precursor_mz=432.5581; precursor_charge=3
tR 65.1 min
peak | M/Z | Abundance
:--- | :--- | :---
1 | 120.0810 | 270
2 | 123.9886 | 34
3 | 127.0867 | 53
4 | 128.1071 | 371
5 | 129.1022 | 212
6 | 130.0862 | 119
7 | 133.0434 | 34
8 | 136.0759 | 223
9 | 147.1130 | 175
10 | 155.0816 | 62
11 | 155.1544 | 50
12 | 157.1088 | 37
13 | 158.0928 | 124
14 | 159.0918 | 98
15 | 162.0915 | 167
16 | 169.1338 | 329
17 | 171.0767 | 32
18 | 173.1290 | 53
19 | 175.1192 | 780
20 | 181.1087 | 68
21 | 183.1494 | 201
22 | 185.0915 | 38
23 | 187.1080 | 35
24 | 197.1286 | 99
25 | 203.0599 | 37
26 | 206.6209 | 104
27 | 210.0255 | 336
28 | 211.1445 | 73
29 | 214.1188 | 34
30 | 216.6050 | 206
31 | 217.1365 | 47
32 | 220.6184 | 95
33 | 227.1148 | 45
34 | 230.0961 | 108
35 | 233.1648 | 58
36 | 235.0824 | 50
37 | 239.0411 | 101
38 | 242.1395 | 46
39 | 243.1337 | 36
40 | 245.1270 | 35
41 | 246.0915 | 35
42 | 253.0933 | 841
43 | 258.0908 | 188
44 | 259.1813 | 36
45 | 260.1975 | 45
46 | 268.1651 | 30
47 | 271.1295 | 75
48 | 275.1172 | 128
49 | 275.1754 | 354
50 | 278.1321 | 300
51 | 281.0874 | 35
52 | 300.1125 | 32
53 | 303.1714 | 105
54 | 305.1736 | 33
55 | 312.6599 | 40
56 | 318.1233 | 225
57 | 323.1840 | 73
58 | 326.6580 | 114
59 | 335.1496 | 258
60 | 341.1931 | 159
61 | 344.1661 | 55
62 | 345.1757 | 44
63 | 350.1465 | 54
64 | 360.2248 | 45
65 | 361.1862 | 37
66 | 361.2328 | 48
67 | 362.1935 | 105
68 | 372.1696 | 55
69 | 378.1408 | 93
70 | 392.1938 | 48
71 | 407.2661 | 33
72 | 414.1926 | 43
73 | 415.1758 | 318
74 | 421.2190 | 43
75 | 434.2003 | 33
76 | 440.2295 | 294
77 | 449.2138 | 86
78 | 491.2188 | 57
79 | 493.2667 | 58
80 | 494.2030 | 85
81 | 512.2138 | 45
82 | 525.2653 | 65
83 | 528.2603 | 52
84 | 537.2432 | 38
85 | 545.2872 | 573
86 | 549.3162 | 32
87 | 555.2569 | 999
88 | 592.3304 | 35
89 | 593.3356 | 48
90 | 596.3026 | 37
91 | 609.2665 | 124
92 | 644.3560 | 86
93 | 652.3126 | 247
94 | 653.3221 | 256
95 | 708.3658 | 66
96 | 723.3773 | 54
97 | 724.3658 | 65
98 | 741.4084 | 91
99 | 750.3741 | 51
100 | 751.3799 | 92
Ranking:
  (+26)-YLHDPVLPC(cam)R, 90%
Calculated mass: 1294.6492 Da
Error: +2.5 ppm
Backbone bonds with an ion: 8 of 9
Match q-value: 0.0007
Peak annotations:
- b4+, 555.2569
- int(HD), 253.0933
- y1+, 175.1192
- y4+, 545.2872
- a2+, 275.1754
- int(PV-CO), 169.1338
- y3-NH3+, 415.1758
- b4++, 278.1321
- b3+, 440.2295
- y2+, 335.1496
- b5+, 652.3126
- y2-NH3+, 318.1233
- imm. Y, 136.0759
- y3++, 216.6050
- int(LP-CO), 183.1494
- int(PC(cam)), 258.0908
- a1+, 162.0915
- y1-NH3+, 158.0928
- b5++, 326.6580
- int(PC(cam)-CO), 230.0961
- b2+, 303.1714
- int(PV), 197.1286
- b3++, 220.6184
- b6+, 751.3799
- y6+, 741.4084
- int(HDPV), 449.2138
- y5+, 644.3560
- int(LP), 211.1445
- int(HDP), 350.1465
- y4-NH3+, 528.2603
- y3-H2O+, 414.1926
- b4-H2O+, 537.2432
- y1-H2O+, 157.1088
- imm. C(cam), 133.0434
- int(PVLP), 407.2661

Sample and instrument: Proteins were cut into peptides with trypsin. Instrument = Q Exactive; fragmentation = HCD.